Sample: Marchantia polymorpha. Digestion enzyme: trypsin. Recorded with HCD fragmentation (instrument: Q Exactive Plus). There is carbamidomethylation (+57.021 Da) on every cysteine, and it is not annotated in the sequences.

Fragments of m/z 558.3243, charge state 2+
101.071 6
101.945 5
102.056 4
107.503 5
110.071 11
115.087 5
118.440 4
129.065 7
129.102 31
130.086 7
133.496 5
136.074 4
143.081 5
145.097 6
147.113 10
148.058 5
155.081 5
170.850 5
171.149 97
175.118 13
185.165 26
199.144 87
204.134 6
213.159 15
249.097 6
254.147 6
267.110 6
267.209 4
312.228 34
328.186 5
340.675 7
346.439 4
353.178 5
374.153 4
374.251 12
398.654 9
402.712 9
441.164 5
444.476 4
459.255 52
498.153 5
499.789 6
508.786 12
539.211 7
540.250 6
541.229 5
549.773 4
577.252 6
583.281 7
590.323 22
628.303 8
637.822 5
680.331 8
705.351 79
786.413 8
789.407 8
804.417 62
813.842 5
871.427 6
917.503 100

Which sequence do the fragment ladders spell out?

The precursor appears at m/z 558.3243 with charge 2+; its neutral mass is 1114.634 Da.

From a start of water plus a proton (19.018), the y ions read from the C-terminal end:
y1 147.113: +128.095 = K
y3 374.251: +227.138 = a gap, perhaps A + R, or L/I + N, or Q + V
y5 590.323: +216.072 = a gap, perhaps D + T, or E + S
y6 705.351: +115.028 = D
y7 804.417: +99.066 = V
y8 917.503: +113.086 = L/I
The last y ion falls 198.14 short of MH+, which corresponds to tentatively V + V

We read the b series from the N-terminus, starting from a proton (1.007):
b2 199.144: +198.137 = tentatively V + V
b3 312.228: +113.084 = L/I

So far the sequence reads [198.137]LVD[216.072][227.138]K, with masses in place of the unread parts. Any L could be I.

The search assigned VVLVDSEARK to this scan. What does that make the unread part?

VV weighs 198.137, for the gap of 198.137.
SE weighs 216.075, for the gap of 216.072.
AR weighs 227.138, for the gap of 227.138.
Total: 1114.635 Da calculated, 1114.634 Da from the precursor.

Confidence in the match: firm
Explained peaks: 102.06 imm(E) | 129.10 y1-H2O+ | 130.09 y1-NH3+ | 147.11 y1+ | 171.15 a2+ | 185.17 internal VL-CO | 199.14 b2+ | 213.16 internal VL | 312.23 b3+ | 328.19 internal LVD | 353.18 y6++ | 374.25 y3+ | 402.71 y7++ | 459.26 y8++ | 499.79 y9-H2O++ | 508.79 y9++ | 590.32 y5+ | 705.35 y6+ | 786.41 y7-H2O+ | 804.42 y7+ | 917.50 y8+